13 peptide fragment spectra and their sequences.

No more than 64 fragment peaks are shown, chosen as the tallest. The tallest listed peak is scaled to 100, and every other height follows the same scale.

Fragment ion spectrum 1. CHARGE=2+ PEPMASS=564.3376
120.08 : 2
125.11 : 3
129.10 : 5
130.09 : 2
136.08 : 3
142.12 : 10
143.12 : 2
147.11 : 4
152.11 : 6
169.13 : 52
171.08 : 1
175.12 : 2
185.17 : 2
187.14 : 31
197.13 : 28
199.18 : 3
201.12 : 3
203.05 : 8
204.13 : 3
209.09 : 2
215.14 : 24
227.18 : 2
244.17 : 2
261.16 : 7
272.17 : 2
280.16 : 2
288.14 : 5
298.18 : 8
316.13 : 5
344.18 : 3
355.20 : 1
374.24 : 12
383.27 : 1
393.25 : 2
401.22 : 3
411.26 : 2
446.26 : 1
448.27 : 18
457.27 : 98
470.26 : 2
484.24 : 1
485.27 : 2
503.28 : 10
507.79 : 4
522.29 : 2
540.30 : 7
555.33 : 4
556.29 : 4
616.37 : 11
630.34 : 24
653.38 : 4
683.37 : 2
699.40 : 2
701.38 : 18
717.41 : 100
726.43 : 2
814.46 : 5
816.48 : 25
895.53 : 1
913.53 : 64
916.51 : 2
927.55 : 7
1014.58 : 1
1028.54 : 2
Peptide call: LTPVTLELGGK (very high)
Fragment matches:
129.10	y1-H2O
130.09	y1-NH3
147.11	y1
187.14	a2
197.13	b2-H2O
201.12	internal VT
204.13	y2
215.14	b2
261.16	y3
280.16	internal TPV-H2O
298.18	internal TPV
344.18	internal TLE
374.24	y4
383.27	a4
393.25	b4-H2O
411.26	b4
448.27	y9-H2O++
457.27	y9++
485.27	y5-H2O
503.28	y5
507.79	y10++
540.30	internal PVTLE
555.33	parent-H2O++
616.37	y6
653.38	internal PVTLEL
699.40	y7-H2O
717.41	y7
816.48	y8
895.53	y9-H2O
913.53	y9
1014.58	y10

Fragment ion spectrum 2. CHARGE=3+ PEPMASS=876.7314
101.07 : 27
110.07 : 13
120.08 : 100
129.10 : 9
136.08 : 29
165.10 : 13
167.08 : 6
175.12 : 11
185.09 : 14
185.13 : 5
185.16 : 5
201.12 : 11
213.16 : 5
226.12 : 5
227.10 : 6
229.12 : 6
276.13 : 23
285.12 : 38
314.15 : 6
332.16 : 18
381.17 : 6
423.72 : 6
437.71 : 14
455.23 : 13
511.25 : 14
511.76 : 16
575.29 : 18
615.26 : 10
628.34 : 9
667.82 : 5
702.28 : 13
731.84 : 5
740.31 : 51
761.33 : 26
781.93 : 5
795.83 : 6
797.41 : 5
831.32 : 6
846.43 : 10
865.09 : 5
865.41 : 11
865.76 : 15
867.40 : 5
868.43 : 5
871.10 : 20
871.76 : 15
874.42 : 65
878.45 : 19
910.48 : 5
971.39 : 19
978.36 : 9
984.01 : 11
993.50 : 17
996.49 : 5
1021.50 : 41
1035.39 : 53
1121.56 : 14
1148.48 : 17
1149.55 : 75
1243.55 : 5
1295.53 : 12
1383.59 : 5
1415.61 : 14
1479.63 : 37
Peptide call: FRC[+57.0215]PEALFQPSFLGM[+15.9949]ESC[+57.0215]GIHE (very high)
Fragment matches:
101.07	imm. Q
110.07	imm. H
120.08	imm. F
167.08	internal PS-H2O
185.09	internal PS
185.13	internal AL
226.12	internal QP
227.10	internal PE
276.13	internal FQ
285.12	y2
314.15	internal PSF-H2O
332.16	internal PSF
381.17	b6++
437.71	b7++
455.23	y4
511.25	b8++
575.29	b9++
615.26	y5
702.28	y6
731.84	b12-H2O++
740.31	y13++
761.33	b6
795.83	y14-NH3++
797.41	b13++
831.32	y7
846.43	a7
874.42	b7
971.39	y9-CH4SO
978.36	y8
1021.50	b8
1035.39	y9
1121.56	a9
1148.48	y10
1149.55	b9
1295.53	y11
1479.63	y13

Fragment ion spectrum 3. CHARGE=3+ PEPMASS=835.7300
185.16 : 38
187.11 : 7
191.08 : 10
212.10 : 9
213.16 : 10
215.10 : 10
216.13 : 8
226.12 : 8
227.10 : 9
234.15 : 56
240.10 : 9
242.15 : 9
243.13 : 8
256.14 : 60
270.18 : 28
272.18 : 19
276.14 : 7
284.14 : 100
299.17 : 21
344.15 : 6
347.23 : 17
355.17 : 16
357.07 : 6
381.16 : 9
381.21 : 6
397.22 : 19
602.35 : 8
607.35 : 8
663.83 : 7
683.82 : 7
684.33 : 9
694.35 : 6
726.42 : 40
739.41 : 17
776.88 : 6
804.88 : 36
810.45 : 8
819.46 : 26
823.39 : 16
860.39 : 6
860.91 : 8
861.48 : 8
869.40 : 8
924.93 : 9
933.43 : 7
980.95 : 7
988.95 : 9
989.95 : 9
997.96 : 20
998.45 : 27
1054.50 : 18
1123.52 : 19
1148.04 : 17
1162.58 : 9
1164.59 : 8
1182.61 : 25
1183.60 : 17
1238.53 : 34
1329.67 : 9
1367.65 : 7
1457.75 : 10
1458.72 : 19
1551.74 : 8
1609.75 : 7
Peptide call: [+43.0058]-APWIEQEGPEYWDRETQISK (very high)
Fragment matches:
212.10	b2
216.13	y2-H2O
234.15	y2
347.23	y3
397.22	internal PWI
804.88	y13++
861.48	y7
869.40	y14++
924.93	y15-NH3++
933.43	y15++
988.95	y16-H2O++
997.96	y16++
1054.50	y17++
1162.58	y9
1551.74	y12

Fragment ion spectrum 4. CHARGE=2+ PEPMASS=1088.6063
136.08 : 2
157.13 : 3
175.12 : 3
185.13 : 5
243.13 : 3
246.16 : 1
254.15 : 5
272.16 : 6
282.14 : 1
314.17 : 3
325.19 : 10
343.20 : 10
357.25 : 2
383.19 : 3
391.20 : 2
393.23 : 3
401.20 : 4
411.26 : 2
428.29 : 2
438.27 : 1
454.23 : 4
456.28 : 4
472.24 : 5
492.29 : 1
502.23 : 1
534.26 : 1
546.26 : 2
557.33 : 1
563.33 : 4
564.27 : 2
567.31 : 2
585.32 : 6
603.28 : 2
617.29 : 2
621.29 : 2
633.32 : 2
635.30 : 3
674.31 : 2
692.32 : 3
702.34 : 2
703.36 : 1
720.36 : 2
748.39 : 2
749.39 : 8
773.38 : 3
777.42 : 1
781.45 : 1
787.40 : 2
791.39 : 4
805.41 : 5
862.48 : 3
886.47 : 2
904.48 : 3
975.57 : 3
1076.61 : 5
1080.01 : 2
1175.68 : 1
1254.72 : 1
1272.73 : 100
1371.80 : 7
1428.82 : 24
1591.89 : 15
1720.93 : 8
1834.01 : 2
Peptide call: AISALEYGVPVTLIGEAVFAR (very high)
Fragment matches:
136.08	imm. Y
157.13	a2
175.12	y1
185.13	b2
243.13	internal LE
246.16	y2
254.15	b3-H2O
272.16	b3
314.17	internal ALE
325.19	b4-H2O
343.20	b4
393.23	y3
401.20	internal SALE
411.26	internal PVTL
428.29	a5
438.27	b5-H2O
456.28	b5
492.29	y4
557.33	a6
563.33	y5
567.31	b6-H2O
585.32	b6
748.39	b7
749.39	y7
777.42	a8
787.40	b8-H2O
805.41	b8
862.48	y8
886.47	b9-H2O
904.48	b9
975.57	y9
1076.61	y10
1175.68	y11
1254.72	y12-H2O
1272.73	y12
1371.80	y13
1428.82	y14
1591.89	y15
1720.93	y16
1834.01	y17

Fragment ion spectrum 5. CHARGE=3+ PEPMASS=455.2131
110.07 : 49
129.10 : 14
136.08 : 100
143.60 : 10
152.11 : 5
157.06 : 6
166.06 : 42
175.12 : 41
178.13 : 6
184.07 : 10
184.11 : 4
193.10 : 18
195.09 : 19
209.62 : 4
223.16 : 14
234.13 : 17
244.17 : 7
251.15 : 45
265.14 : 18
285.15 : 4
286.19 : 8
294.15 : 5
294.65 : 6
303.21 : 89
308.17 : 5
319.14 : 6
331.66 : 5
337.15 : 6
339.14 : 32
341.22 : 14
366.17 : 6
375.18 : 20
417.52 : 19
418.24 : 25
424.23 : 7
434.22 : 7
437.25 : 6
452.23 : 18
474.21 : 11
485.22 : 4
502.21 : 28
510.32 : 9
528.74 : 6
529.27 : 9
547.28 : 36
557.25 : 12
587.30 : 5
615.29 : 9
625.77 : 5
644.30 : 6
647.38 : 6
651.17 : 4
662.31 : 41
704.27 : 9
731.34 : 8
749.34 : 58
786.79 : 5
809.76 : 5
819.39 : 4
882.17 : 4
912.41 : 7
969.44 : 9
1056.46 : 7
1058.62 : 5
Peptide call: IHGSGYSDEDKR (very high)
Fragment matches:
110.07	imm. H
136.08	imm. Y
143.60	y2-NH3++
152.11	y2++
175.12	y1
195.09	internal HG
209.62	y3++
223.16	a2
251.15	b2
265.14	y4-H2O++
286.19	y2-NH3
303.21	y2
308.17	b3
331.66	y5++
339.14	internal HGSG
366.17	y6-H2O++
375.18	y6++
417.52	y11+++
418.24	y3
424.23	a5
434.22	b5-H2O
452.23	b5
485.22	y8++
528.74	y9++
529.27	y4-H2O
547.28	y4
557.25	y10++
587.30	a6
615.29	b6
625.77	y11++
644.30	y5-H2O
662.31	y5
731.34	y6-H2O
749.34	y6
912.41	y7
969.44	y8
1056.46	y9

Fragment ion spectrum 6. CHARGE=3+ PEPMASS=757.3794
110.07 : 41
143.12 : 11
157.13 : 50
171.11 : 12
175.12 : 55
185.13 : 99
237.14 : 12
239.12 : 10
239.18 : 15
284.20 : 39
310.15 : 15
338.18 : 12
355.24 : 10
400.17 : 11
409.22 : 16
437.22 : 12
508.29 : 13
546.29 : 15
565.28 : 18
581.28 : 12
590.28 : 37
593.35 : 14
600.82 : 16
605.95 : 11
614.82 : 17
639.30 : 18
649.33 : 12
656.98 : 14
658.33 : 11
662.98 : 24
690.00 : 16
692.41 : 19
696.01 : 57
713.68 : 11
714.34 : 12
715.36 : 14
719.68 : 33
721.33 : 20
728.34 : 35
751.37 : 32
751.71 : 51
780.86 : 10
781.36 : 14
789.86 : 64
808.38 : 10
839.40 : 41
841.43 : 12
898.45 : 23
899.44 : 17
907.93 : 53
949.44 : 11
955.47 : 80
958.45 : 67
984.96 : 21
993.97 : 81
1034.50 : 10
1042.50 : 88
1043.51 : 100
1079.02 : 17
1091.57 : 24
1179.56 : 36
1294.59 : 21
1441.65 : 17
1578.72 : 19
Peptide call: LAVATHVHFDHSGGLYQFDR (very high)
Fragment matches:
110.07	imm. H
143.12	internal AV-CO
157.13	a2
171.11	internal AV
175.12	y1
185.13	b2
237.14	internal HV
239.12	internal TH
284.20	b3
310.15	internal ATH
338.18	internal THV
355.24	b4
400.17	internal HFD
409.22	internal VATH
437.22	y3
546.29	b10++
565.28	y4
581.28	y10-H2O++
590.28	y10++
593.35	b6
614.82	b11++
649.33	b12-H2O++
658.33	b12++
662.98	y17+++
692.41	b7
696.01	y18+++
715.36	b14++
719.68	y19+++
721.33	y12++
728.34	y5
751.37	parent-H2O+++
751.71	parent-NH3+++
780.86	y13-H2O++
781.36	y13-H2O++ 13C
789.86	y13++
839.40	y14++
841.43	y6
898.45	y7
907.93	y15++
949.44	y16-H2O++
955.47	y8
958.45	y16++
984.96	y17-H2O++
993.97	y17++
1034.50	y18-H2O++
1042.50	y9
1043.51	y18++
1079.02	y19++
1091.57	b10
1179.56	y10
1294.59	y11
1441.65	y12
1578.72	y13

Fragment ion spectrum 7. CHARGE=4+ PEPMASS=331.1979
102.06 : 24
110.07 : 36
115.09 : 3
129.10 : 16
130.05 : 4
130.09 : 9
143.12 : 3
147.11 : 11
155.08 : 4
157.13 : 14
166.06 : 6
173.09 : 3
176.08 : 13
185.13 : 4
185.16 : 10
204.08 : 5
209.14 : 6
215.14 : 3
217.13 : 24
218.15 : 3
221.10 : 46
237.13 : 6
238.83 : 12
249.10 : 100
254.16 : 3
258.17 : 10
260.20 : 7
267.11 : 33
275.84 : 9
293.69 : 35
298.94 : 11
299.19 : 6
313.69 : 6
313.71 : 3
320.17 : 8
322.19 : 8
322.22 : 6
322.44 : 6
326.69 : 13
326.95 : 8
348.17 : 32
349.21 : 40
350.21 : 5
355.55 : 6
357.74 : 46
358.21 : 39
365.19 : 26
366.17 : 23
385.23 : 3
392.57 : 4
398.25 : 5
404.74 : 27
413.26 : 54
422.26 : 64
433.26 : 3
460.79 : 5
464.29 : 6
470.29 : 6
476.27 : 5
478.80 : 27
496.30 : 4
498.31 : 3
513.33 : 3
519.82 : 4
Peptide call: EHVIEALRRAK (very high)
Fragment matches:
102.06	a1
110.07	imm. H
129.10	y1-H2O
130.09	y1-NH3
147.11	y1
157.13	internal AL-CO
185.13	internal AL
209.14	internal HV-CO
218.15	y2
237.13	internal HV
238.83	y6+++
249.10	b2-H2O
267.11	b2
298.94	y10++++
299.19	y10++++ 13C
313.71	y5-NH3++
322.22	y5++
326.69	parent-H2O++++
326.95	parent-H2O++++ 13C
348.17	b3-H2O
357.74	y6++
366.17	b3
398.25	y10+++
413.26	y7-H2O++
422.26	y7++
470.29	y8-NH3++
478.80	y8++
513.33	y4-NH3
519.82	y9-NH3++

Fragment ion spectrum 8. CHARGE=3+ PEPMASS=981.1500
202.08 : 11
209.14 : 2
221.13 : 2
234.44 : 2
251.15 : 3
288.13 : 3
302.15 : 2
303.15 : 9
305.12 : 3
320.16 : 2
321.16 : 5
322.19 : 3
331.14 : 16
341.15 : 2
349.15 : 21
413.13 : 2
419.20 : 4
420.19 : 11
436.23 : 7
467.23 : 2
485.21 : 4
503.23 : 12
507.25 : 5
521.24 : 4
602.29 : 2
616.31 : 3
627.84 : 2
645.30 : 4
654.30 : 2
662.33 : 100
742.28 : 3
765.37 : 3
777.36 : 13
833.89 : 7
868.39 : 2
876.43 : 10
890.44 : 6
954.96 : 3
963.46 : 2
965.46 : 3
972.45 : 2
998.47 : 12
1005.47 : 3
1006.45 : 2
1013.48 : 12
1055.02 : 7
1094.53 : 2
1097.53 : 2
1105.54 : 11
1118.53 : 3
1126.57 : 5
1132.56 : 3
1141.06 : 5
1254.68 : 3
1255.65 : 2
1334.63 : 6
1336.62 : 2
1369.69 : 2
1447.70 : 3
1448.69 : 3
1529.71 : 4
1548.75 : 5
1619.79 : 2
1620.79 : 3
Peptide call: NLKGTFATLSELHC[+57.0215]DKLHVDPENFR (high)
Fragment matches:
251.15	internal LH
302.15	internal TFA-H2O
320.16	internal TFA
322.19	y2
341.15	internal PEN
413.13	internal HC[+57.0215]D
419.20	y3-NH3
436.23	y3
467.23	internal SELH
507.25	y8++
627.84	y10++
645.30	y5-NH3
662.33	y5
765.37	y12++
777.36	y6
833.89	y13++
876.43	y7
890.44	y14++
954.96	y15++
998.47	y16++
1013.48	y8
1055.02	y17++
1105.54	y18++
1126.57	y9
1132.56	y19-NH3++
1141.06	y19++
1369.69	y11

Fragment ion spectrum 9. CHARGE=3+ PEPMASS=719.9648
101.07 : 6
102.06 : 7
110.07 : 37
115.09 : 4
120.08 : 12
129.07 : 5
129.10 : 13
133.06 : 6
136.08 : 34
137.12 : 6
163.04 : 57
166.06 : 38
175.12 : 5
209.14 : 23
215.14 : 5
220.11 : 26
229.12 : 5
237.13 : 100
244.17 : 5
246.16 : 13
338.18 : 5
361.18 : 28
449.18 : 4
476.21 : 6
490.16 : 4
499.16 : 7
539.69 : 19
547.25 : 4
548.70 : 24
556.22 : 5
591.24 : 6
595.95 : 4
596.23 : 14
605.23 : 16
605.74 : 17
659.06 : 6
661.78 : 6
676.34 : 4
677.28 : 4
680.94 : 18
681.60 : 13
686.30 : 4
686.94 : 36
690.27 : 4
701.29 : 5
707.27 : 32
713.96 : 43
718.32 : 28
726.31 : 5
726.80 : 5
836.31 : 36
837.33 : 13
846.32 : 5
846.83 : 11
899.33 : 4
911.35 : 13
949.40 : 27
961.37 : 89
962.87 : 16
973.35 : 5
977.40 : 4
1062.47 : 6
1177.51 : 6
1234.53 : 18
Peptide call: VHTEC[+57.0215]C[+57.0215]HGDLLEC[+57.0215]ADDRA (very high)
Fragment matches:
102.06	imm. E
110.07	imm. H
209.14	a2
229.12	internal DL
237.13	b2
246.16	y2
338.18	b3
361.18	y3
476.21	y4
539.69	b9-H2O++
547.25	y5
548.70	b9++
596.23	b10-H2O++
661.78	b11++
686.30	y12++
686.94	y17+++
707.27	y6
713.96	parent-H2O+++
726.31	b12++
836.31	y7
837.33	y14-H2O++
846.32	y14++
949.40	y8
961.37	y16++
1062.47	y9
1177.51	y10
1234.53	y11

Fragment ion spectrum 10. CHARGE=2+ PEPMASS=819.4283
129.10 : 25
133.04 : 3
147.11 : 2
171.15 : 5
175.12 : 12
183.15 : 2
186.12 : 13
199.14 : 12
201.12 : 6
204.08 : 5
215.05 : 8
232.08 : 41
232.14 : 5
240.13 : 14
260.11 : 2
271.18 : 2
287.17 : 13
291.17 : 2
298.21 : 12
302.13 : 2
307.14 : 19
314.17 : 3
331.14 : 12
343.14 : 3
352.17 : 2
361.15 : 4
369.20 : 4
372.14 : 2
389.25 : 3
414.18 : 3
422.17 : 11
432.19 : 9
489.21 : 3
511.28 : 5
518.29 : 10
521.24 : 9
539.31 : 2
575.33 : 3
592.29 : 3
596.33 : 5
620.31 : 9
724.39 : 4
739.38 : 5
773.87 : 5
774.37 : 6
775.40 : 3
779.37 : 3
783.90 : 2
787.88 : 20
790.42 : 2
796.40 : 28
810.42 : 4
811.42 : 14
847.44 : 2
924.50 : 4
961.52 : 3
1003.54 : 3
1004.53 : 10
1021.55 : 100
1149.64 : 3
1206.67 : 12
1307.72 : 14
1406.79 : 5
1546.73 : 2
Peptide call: AC[+57.0215]VTGKPISQGGIHGR (very high)
Fragment matches:
133.04	imm. C(cam)
175.12	y1
186.12	internal GK
201.12	internal VT
204.08	a2
232.08	b2
232.14	y2
260.11	internal C[+57.0215]V
287.17	internal TGK
331.14	b3
343.14	internal C[+57.0215]VT-H2O
352.17	y3-NH3
361.15	internal C[+57.0215]VT
369.20	y3
414.18	b4-H2O
432.19	b4
489.21	b5
511.28	y10++
539.31	y5
575.33	y11++
596.33	y6
724.39	y7
775.40	y15-NH3++
811.42	y8
924.50	y9
1003.54	y10-H2O
1004.53	y10-NH3
1021.55	y10
1149.64	y11
1206.67	y12
1307.72	y13
1406.79	y14

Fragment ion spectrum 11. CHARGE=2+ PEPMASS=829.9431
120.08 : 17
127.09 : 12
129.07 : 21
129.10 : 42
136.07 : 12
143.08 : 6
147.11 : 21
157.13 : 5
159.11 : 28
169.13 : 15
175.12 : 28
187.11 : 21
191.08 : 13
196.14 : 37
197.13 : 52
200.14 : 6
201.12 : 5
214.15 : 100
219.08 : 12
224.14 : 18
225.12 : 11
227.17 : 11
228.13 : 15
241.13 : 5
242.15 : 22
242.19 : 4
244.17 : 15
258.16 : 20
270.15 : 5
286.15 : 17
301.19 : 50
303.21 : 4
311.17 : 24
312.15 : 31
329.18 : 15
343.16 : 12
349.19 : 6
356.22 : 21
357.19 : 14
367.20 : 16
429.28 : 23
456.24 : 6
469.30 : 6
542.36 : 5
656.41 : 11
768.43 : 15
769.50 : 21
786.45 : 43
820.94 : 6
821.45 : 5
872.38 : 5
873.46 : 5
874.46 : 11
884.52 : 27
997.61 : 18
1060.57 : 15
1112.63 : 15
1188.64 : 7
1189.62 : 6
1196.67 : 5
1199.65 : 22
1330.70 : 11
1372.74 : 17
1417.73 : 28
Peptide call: QISMSDIDLNLKGPK (very high)
Fragment matches:
129.10	y1-H2O
147.11	y1
191.08	internal SM-CO
200.14	internal LN-CO
201.12	internal IS
214.15	a2
219.08	internal SM
224.14	b2-H2O
225.12	b2-NH3
228.13	internal LN
242.15	b2
242.19	internal LK
244.17	y2
301.19	y3
311.17	b3-H2O
312.15	b3-NH3
329.18	b3
343.16	internal DLN
429.28	y4
456.24	internal IDLN
542.36	y5
656.41	y6
769.50	y7
820.94	parent-H2O++
872.38	b8-H2O
884.52	y8
997.61	y9
1112.63	y10
1199.65	y11
1330.70	y12
1417.73	y13

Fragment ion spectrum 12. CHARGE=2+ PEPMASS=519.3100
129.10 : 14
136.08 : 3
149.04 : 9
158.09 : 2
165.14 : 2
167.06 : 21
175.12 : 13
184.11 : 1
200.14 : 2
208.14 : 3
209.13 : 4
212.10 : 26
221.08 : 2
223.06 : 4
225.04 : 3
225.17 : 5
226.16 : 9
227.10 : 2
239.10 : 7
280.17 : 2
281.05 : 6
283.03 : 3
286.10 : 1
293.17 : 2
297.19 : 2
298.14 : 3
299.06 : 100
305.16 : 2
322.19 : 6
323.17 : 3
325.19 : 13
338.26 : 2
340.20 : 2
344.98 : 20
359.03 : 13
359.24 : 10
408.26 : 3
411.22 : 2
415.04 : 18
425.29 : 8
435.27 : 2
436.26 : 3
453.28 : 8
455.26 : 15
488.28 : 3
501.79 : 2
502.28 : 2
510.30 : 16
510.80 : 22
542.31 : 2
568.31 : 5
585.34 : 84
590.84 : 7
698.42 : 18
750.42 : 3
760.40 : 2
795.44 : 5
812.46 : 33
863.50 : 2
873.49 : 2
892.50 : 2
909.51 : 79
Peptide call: KPNIPEAIR (very high)
Fragment matches:
158.09	y1-NH3
175.12	y1
184.11	internal PN-CO
208.14	b2-H2O
209.13	b2-NH3
212.10	internal PN
226.16	b2
227.10	internal PE
293.17	y5++
298.14	internal PEA
322.19	b3-H2O
323.17	b3-NH3
325.19	internal PNI
340.20	b3
359.24	y3
411.22	internal IPEA
425.29	a4
435.27	b4-H2O
436.26	b4-NH3
453.28	b4
455.26	y8++
488.28	y4
510.30	parent-H2O++
510.80	parent-NH3++
568.31	y5-NH3
585.34	y5
698.42	y6
750.42	b7
795.44	y7-NH3
812.46	y7
863.50	b8
892.50	y8-NH3
909.51	y8

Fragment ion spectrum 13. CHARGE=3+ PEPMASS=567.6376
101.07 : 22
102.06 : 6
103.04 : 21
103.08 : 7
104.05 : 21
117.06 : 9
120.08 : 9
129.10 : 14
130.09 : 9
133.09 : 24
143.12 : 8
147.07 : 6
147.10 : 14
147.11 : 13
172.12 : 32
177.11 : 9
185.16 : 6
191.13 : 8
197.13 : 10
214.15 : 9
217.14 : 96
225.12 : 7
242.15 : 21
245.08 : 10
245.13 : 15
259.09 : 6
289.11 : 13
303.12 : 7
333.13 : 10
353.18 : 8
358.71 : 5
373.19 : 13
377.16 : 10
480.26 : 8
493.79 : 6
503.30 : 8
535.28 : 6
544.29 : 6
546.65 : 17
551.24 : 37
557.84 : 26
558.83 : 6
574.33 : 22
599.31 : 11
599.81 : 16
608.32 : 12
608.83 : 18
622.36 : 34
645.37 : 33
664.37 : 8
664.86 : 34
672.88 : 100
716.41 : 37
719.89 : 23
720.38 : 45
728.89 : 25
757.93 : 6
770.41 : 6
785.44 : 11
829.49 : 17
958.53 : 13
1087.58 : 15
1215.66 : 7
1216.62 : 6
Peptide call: MIQLQEELAAAERAK (very high)
Fragment matches:
101.07	imm. Q
102.06	imm. E
104.05	imm. M
129.10	y1-H2O
130.09	y1-NH3
147.11	y1
214.15	internal IQ-CO
217.14	a2
242.15	internal IQ
245.13	b2
259.09	internal EE
358.71	y7++
373.19	b3
503.30	y4
535.28	y10-H2O++
544.29	y10++
574.33	y5
599.31	y11-H2O++
599.81	y11-NH3++
608.32	y11++
645.37	y6
664.86	y12++
716.41	y7
719.89	y13-H2O++
720.38	y13-NH3++
728.89	y13++
785.44	y14++
829.49	y8
958.53	y9
1087.58	y10

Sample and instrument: Taxon: Homo sapiens. Ions fragmented via HCD.